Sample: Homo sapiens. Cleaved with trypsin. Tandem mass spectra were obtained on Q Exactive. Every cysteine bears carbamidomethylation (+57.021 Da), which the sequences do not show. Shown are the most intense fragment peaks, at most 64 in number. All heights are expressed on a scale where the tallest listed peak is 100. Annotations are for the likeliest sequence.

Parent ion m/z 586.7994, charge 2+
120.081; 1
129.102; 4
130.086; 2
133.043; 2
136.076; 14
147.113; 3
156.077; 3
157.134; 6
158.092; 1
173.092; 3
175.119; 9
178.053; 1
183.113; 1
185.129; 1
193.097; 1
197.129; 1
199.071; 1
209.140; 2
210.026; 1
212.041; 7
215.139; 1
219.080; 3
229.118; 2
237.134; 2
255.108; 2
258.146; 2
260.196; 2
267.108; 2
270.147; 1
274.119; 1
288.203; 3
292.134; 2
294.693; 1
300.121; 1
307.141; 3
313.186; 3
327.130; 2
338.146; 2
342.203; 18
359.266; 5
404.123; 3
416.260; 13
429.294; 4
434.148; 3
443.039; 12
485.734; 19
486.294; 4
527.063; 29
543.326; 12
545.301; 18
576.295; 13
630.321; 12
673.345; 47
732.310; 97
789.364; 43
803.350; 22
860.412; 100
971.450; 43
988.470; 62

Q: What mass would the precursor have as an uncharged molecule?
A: Multiplying (m/z − 1.00728) by 2 gives a neutral mass of 1171.584 Da.

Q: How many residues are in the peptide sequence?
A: It contains 10 residues.

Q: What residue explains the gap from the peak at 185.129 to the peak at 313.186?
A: That is a gap of 128.057, so it matches glutamine (Q) (residue mass 128.059).

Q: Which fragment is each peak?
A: 157.134 = a2+; 158.092 = y1-NH3+; 175.119 = y1+; 185.129 = b2+; 288.203 = y2+; 313.186 = b3+; 416.260 = y3+; 485.734 = y8-H2O++; 545.301 = y4+; 860.412 = y7+; 971.450 = y8-NH3+; 988.470 = y8+

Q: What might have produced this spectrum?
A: AIQADEEQLR
Chance of being right: 99%

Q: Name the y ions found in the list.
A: y1, y2, y3, y4, y7 and y8.

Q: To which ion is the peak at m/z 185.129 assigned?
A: m/z 185.129 is due to b2+, that is, the first 2 residues (AI), charge 1+.

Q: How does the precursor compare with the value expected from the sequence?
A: From the calculated m/z, 586.7989, an error of +0.8 ppm follows.